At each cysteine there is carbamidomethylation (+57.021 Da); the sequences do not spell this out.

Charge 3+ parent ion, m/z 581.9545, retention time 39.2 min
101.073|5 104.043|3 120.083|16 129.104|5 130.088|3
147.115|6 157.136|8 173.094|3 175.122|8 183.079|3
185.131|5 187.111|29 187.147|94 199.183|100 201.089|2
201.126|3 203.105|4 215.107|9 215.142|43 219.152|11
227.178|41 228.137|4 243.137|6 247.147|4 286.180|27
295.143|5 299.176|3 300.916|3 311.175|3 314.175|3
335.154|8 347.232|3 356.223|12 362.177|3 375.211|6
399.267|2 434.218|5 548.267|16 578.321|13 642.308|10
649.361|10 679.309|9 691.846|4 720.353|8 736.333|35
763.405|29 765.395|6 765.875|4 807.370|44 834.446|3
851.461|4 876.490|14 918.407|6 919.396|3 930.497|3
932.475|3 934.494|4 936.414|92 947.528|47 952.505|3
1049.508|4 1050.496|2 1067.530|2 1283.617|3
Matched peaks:
147.115 y1 +K
375.211 y3 +PM
851.461 y7
952.505 y8 +T
1067.530 y9 +D
1283.617 y11 +SE
642.308 y11(2+)
691.846 y12(2+) +V
765.395 y13(2+) +F
215.107 b2 +DV
362.177 b3 +F
548.267 b5 +VS
129.104 y1-H2O
130.088 y1-NH3
834.446 y7-NH3
934.494 y8-H2O
1049.508 y9-H2O
1050.496 y9-NH3
187.111 a2
101.073 Imm-Q
120.083 Imm-F
Peptide call: DVFVSEDTGYQKPMK (fairly high)
Molecular formula: C77H118N18O26S | Monoisotopic mass: 1742.8185 Da | Explained intensity: 16% | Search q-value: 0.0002 | Organism: Carnobacterium maltaromaticum | Neutral mass: 1742.842 Da | Residues whose order the peaks leave open: D1-V2, G9-K12, P13-M14
Probable second peptide in the scan: TIAINAGSSSLK (2+), giving b2 215.142, b3 286.180, y3 347.232, b4 399.267, y6 578.321, y7 649.361, y8 763.405, y9 876.490, y10 947.528

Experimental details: Sample conditions: material: bacterial cells; medium: meat simulation medium; time: exponential growth phase. Digestion was done with trypsin. Acquired on Q Exactive HF-X with HCD.